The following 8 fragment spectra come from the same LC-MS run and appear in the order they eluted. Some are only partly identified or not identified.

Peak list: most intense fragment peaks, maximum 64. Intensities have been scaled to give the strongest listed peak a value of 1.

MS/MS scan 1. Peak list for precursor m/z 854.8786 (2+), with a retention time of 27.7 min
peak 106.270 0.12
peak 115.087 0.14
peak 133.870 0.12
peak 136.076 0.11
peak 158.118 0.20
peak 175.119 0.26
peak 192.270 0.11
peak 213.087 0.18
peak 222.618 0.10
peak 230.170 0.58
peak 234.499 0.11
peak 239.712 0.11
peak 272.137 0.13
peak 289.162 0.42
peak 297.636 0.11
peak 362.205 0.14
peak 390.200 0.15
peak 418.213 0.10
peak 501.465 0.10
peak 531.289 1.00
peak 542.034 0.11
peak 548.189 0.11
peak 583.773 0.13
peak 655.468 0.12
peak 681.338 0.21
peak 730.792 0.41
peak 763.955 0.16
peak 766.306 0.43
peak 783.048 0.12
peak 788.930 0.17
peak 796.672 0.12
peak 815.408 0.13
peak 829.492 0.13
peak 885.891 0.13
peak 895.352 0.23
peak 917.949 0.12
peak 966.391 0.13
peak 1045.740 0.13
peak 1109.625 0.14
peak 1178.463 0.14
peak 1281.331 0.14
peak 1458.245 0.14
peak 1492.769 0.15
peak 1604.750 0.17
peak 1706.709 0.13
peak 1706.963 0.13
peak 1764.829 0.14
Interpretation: [TMT6plex]-C[Carbamidomethyl]TC[Carbamidomethyl]DEAPDLENR
Match probability: 0.99
Modifications: a TMT 6/10/11-plex tag on the N-terminus, carbamidomethylation on C1 and carbamidomethylation on C3; Bond coverage: 7 of 11; Species: Mus musculus; Precursor neutral mass: 1707.743 Da; Residues the ladder does not order: T2-D4, P7-D8, L9-E10
Identified fragments: 531.289 is y4 | 230.170 is intact tag | 766.306 is b4 | 289.162 is y2 | 175.119 is y1 | 895.352 is b5 | 390.200 is b1 | 1178.463 is b8 | 362.205 is a1 | 966.391 is b6 | 272.137 is y2-NH3

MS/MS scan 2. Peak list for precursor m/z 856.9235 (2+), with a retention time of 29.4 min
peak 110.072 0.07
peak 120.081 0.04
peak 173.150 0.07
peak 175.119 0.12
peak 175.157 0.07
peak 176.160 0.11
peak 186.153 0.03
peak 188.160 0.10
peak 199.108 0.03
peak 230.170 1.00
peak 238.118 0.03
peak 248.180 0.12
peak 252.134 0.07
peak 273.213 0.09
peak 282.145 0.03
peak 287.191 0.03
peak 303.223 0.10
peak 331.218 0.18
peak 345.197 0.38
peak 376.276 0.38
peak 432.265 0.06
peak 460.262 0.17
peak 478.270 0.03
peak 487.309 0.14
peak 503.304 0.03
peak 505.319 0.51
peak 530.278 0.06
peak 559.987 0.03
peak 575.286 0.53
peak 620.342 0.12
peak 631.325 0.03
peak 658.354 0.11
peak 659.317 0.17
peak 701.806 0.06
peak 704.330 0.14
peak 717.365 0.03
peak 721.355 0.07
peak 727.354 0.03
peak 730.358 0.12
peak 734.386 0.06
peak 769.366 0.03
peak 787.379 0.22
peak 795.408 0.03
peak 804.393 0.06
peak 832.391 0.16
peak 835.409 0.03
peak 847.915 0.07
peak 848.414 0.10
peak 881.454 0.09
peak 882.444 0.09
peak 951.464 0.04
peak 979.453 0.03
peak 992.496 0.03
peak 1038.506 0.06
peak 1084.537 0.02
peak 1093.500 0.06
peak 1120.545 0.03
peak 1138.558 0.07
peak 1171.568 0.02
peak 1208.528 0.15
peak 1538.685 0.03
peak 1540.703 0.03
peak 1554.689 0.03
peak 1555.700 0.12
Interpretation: [TMT6plex]-TEDEQFNDEK[TMT6plex]
Match probability: 0.99
Modifications: a TMT 6/10/11-plex tag on the N-terminus and a TMT 6/10/11-plex tag on K10; Bond coverage: 9 of 9; Species: Mus musculus; Precursor neutral mass: 1711.832 Da; Residues the ladder does not order: none
Identified fragments: 230.170 is intact tag | 575.286 is b3 | 505.319 is y2 | 376.276 is y1 | 331.218 is b1 | 460.262 is b2 | 832.391 is b5 | 1208.528 is b8 | 487.309 is y2-H2O | 704.330 is b4 | 620.342 is y3 | 848.414 is parent-NH3++ | 303.223 is a1 | 881.454 is y5 | 847.915 is parent-H2O++ | 1138.558 is y7 | 432.265 is a2 | 734.386 is y4 | 1093.500 is b7 | 804.393 is a5 | 951.464 is a6 | 120.081 is imm. F | 979.453 is b6 | 992.496 is y6-NH3 | 1120.545 is y7-H2O | 717.365 is y4-NH3

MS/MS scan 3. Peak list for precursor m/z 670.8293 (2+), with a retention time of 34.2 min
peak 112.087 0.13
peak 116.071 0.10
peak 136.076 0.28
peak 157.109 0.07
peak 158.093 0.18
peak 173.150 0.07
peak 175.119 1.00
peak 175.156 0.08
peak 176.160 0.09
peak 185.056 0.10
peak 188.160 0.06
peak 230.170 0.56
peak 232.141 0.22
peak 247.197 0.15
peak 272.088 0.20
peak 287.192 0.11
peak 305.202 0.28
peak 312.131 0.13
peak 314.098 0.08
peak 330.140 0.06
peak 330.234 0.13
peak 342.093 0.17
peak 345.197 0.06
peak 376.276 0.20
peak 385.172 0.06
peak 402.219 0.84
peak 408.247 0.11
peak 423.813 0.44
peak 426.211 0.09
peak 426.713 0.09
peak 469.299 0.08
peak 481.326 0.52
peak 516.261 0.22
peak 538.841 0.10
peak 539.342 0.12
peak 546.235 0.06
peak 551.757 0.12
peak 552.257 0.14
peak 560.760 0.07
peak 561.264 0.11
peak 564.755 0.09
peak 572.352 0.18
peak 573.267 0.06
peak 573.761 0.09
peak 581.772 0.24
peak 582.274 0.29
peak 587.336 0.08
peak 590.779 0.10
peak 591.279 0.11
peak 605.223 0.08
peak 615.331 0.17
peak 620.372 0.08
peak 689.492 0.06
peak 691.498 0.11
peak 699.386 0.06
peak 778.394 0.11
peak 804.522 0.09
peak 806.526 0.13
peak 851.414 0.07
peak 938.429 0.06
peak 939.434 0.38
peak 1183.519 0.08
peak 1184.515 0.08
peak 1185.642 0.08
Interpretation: [TMT6plex]-GDVGTSC[Carbamidomethyl]LM[Oxidation]R
Match probability: 0.90
Modifications: a TMT 6/10/11-plex tag on the N-terminus, carbamidomethylation on C7 and oxidation on M9; Bond coverage: 3 of 9; Species: Mus musculus; Precursor neutral mass: 1339.644 Da; Residues the ladder does not order: V3-M9
Identified fragments: 175.119 is y1 | 402.219 is b2 | 230.170 is intact tag | 939.434 is y8 | 158.093 is y1-NH3 | 112.087 is imm. R-NH3 | 287.192 is b1 | 157.109 is y1-H2O

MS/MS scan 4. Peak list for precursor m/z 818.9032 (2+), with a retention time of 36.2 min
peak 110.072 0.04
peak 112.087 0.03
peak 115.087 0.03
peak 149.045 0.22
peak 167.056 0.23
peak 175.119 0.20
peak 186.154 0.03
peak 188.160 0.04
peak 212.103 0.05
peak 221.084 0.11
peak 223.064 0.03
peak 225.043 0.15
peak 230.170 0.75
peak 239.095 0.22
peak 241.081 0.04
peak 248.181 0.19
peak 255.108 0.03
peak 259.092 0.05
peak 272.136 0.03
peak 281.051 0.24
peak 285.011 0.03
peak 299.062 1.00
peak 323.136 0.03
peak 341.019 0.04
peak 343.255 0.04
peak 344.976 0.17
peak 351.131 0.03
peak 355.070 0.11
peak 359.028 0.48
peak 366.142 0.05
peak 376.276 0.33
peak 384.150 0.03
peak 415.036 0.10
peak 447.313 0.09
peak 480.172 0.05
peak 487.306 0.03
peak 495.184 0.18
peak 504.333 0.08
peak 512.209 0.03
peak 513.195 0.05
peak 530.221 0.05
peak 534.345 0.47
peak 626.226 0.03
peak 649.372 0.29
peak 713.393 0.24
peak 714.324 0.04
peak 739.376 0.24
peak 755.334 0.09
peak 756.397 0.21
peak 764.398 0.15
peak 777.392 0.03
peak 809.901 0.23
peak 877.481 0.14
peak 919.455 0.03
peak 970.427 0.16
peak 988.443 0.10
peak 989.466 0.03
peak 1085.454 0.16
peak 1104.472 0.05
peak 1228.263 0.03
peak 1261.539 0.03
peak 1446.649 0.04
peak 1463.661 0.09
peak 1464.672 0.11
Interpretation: no confident match
Precursor neutral mass: 1635.792 Da

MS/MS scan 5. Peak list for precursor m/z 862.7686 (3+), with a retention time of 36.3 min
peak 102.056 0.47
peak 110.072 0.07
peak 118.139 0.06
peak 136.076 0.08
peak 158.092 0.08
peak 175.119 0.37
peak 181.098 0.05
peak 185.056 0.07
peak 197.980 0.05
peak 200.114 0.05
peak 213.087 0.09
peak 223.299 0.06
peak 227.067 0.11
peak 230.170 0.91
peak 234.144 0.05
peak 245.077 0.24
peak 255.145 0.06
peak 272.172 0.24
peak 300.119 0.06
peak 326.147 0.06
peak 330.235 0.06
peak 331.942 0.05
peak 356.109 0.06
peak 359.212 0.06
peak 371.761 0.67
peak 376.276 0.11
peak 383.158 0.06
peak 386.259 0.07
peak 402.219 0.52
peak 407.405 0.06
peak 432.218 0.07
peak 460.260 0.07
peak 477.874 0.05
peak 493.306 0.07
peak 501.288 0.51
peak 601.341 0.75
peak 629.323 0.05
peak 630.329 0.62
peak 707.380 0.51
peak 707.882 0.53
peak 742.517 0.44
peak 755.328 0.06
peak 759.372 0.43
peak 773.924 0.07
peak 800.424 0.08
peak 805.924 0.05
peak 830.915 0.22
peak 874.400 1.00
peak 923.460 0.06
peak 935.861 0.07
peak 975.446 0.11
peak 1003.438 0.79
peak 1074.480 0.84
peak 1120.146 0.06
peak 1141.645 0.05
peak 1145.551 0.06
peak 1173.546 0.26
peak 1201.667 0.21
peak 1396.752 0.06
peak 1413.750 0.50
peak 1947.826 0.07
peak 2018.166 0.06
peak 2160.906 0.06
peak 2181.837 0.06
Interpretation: [TMT6plex]-GDVEEDEAVPDSEQDIK[TMT6plex]PR
Match probability: 0.99
Modifications: a TMT 6/10/11-plex tag on the N-terminus and a TMT 6/10/11-plex tag on K17; Bond coverage: 13 of 18; Species: Mus musculus; Precursor neutral mass: 2585.284 Da; Residues the ladder does not order: G1-D2, P10-D11, S12-E13, Q14-D15, I16-K17
Identified fragments: 874.400 is b6 | 230.170 is intact tag | 1074.480 is b8 | 1003.438 is b7 | 601.341 is y8++ | 371.761 is y4++ | 630.329 is b4 | 707.882 is y10++ 13C | 402.219 is b2 | 707.380 is y10++ | 501.288 is b3 | 1413.750 is y10 | 102.056 is imm. E | 742.517 is y4 | 759.372 is b5 | 175.119 is y1 | 1173.546 is b9 | 245.077 is internal-ED | 272.172 is y2 | 1201.667 is y8 | 227.067 is internal-ED-H2O | 975.446 is a7 | 213.087 is internal-PD | 158.092 is y1-NH3 | 493.306 is y6++ | 255.145 is y2-NH3 | 300.119 is internal-PDS | 1145.551 is a9

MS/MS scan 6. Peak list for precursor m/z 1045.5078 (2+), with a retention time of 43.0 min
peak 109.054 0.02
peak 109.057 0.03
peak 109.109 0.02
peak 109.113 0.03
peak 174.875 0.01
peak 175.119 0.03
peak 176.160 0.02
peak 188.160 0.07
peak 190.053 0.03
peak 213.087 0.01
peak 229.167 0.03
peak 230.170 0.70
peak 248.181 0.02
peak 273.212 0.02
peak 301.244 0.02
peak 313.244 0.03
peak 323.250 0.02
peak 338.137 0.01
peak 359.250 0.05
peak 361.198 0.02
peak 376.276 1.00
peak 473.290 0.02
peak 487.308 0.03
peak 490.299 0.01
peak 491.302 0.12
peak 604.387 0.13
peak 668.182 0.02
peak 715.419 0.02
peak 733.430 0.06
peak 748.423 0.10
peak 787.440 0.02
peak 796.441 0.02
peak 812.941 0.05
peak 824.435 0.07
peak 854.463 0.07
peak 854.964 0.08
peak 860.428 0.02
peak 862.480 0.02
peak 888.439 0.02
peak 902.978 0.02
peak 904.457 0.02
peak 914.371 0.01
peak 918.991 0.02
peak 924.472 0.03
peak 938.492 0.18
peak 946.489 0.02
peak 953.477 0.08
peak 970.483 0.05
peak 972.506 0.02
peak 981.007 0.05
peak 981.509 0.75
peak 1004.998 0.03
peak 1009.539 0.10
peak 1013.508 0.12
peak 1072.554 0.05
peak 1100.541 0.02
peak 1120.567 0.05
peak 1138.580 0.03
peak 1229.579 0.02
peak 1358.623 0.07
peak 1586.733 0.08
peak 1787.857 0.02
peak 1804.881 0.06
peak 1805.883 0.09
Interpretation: [Acetyl]-M[Oxidation]EM[Oxidation]EK[TMT6plex]EFEEIDK[TMT6plex]
Match probability: 0.99
Modifications: acetylation on the N-terminus, oxidation on M1, oxidation on M3, a TMT 6/10/11-plex tag on K5 and a TMT 6/10/11-plex tag on K12; Bond coverage: 10 of 11; Species: Mus musculus; Precursor neutral mass: 2089.001 Da; Residues the ladder does not order: E2-M3
Identified fragments: 376.276 is y1 | 230.170 is intact tag | 604.387 is y3 | 491.302 is y2 | 1013.508 is parent-CH4SO++ | 748.423 is y8++ | 1009.539 is y6 | 733.430 is y4 | 359.250 is y1-NH3 | 812.941 is y9++ | 1120.567 is y7-H2O | 1138.580 is y7 | 190.053 is b1 | 715.419 is y4-H2O | 862.480 is y5 | 888.439 is b5-CH4SO | 473.290 is y2-H2O

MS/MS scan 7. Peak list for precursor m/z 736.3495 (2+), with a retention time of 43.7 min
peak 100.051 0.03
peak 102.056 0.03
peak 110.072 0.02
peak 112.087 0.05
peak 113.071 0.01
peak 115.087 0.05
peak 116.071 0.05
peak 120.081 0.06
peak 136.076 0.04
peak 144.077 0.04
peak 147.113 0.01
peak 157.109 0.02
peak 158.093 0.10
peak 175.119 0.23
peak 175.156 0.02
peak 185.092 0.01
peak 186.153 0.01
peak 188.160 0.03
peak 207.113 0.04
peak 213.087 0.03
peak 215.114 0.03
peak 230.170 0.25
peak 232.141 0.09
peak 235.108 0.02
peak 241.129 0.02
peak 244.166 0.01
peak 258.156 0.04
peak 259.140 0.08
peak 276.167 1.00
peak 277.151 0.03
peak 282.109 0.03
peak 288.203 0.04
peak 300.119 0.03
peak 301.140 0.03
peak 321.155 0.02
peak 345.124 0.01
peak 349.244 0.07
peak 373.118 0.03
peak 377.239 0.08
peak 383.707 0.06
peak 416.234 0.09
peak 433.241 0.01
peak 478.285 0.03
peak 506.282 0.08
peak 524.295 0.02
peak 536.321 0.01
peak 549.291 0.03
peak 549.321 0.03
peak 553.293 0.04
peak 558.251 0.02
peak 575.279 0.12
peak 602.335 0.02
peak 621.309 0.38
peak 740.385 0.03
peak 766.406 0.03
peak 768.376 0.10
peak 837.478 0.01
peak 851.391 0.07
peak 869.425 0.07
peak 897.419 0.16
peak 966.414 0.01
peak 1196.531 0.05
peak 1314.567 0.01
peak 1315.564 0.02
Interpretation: [TMT6plex]-FEDFEPSDTR
Match probability: 0.99
Modifications: a TMT 6/10/11-plex tag on the N-terminus; Bond coverage: 7 of 9; Species: Mus musculus; Precursor neutral mass: 1470.684 Da; Residues the ladder does not order: P6-D8
Identified fragments: 276.167 is y2 | 621.309 is b3 | 230.170 is intact tag | 175.119 is y1 | 897.419 is b5 | 575.279 is y5 | 768.376 is b4 | 158.093 is y1-NH3 | 506.282 is b2 | 259.140 is y2-NH3 | 377.239 is b1 | 851.391 is y7 | 349.244 is a1 | 869.425 is a5 | 120.081 is imm. F | 112.087 is imm. R-NH3 | 1196.531 is b8 | 258.156 is y2-H2O | 282.109 is internal-PSD-H2O | 300.119 is internal-PSD | 102.056 is imm. E | 478.285 is a2 | 740.385 is a4 | 558.251 is y5-NH3 | 157.109 is y1-H2O | 966.414 is y8 | 185.092 is internal-PS

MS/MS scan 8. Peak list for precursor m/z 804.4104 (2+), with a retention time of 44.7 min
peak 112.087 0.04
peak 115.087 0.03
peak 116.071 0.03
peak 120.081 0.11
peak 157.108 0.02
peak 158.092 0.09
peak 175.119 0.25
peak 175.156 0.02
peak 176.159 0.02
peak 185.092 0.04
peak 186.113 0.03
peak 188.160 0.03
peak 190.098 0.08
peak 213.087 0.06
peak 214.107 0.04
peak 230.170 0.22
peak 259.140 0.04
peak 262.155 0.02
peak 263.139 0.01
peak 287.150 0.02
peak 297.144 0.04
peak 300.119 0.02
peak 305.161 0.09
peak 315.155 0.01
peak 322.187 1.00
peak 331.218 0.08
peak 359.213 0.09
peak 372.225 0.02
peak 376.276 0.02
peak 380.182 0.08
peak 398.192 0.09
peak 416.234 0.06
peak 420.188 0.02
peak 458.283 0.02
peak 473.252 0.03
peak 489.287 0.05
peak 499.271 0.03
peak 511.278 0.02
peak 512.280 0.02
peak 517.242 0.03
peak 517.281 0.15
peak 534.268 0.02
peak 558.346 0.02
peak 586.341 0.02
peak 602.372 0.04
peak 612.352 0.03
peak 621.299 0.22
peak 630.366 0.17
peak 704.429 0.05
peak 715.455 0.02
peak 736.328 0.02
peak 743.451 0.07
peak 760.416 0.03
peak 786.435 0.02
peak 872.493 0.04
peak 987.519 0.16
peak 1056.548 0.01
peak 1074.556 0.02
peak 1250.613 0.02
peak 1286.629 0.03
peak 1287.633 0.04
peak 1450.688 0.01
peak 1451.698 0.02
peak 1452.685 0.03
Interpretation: [TMT6plex]-EGTLIEDSPDFR
Match probability: 0.99
Modifications: a TMT 6/10/11-plex tag on the N-terminus; Bond coverage: 10 of 11; Species: Mus musculus; Precursor neutral mass: 1606.806 Da; Residues the ladder does not order: P9-D10
Identified fragments: 322.187 is y2 | 175.119 is y1 | 621.299 is y5 | 230.170 is intact tag | 630.366 is b4 | 987.519 is b7 | 517.281 is b3 | 120.081 is imm. F | 359.213 is b1 | 158.092 is y1-NH3 | 305.161 is y2-NH3 | 331.218 is a1 | 743.451 is b5 | 213.087 is internal-PD | 416.234 is b2 | 489.287 is a3 | 872.493 is b6 | 112.087 is imm. R-NH3 | 602.372 is a4 | 1287.633 is b10 13C | 185.092 is internal-SP | 499.271 is b3-H2O | 1286.629 is b10 | 612.352 is b4-H2O | 517.242 is y4-NH3 | 300.119 is internal-DSP | 420.188 is y3-NH3 | 157.108 is y1-H2O | 1074.556 is b8 | 715.455 is a5 | 534.268 is y4 | 736.328 is y6 | 1056.548 is b8-H2O

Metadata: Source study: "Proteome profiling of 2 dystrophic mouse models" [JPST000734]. Organism(s): Mus musculus. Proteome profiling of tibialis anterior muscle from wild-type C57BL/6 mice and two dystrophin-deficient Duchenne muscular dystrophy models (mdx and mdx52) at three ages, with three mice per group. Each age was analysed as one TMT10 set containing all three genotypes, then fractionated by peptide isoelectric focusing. Experimental condition: strain: C57BL/6 background; material: tibialis anterior muscle; health: mixed: healthy and Duchenne muscular dystrophy models; multiplexed genotypes: wild type, mdx, mdx52 (3 mice each); fraction: IEF fraction 08. The sample was digested using trypsin. Run on Q Exactive, fragmented with HCD.